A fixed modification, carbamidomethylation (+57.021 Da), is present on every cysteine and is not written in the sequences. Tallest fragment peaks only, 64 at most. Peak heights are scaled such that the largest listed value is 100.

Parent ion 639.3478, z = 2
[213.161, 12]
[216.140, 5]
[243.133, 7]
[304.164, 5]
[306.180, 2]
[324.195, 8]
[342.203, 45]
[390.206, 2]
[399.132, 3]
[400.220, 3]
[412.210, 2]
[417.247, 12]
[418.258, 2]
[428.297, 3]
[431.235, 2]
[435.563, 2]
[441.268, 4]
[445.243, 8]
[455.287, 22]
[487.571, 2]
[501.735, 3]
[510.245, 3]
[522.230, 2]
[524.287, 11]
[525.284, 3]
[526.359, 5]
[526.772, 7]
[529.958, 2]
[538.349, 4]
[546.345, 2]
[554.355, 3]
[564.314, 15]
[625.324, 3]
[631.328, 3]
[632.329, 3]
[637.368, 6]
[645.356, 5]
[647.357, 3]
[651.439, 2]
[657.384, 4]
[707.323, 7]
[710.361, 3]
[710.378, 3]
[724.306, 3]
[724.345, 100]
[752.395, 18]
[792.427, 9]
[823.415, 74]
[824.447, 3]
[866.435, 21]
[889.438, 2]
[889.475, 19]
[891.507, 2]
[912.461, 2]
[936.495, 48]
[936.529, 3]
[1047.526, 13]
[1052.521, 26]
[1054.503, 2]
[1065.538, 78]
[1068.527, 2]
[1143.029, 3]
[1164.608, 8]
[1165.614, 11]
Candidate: LVELVCFLER [99%]
Calculated mass: 1276.6849 Da
Matched intensity: 68%
Backbone bonds with an ion: 8 of 9
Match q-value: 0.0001
Peak labels: b2 at 213.161; internal EL at 243.133; y2 at 304.164; b3-H2O at 324.195; b3 at 342.203; y3-NH3 at 400.220; y6²⁺ at 412.210; y3 at 417.247; internal VELV at 441.268; b4 at 455.287; a5 at 526.359; b5 at 554.355; y4 at 564.314; y5-NH3 at 707.323; y5 at 724.345; y6 at 823.415; y7 at 936.495; y8-H2O at 1047.526; y8 at 1065.538; y9 at 1164.608; y9 iso1 at 1165.614
Probably mixed in: LIWNDLFTTR/2 at m/z 639.84, with y4 at 524.287; y5 at 637.368; y6 at 752.395; y7 at 866.435; y8 at 1052.521

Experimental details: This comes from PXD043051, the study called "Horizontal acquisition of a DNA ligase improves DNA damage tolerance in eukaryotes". Organism(s): Adineta vaga. Recorded for this sample: material: whole animal soluble protein extract. The peptides result from digestion with trypsin. Instrument = timsTOF Pro.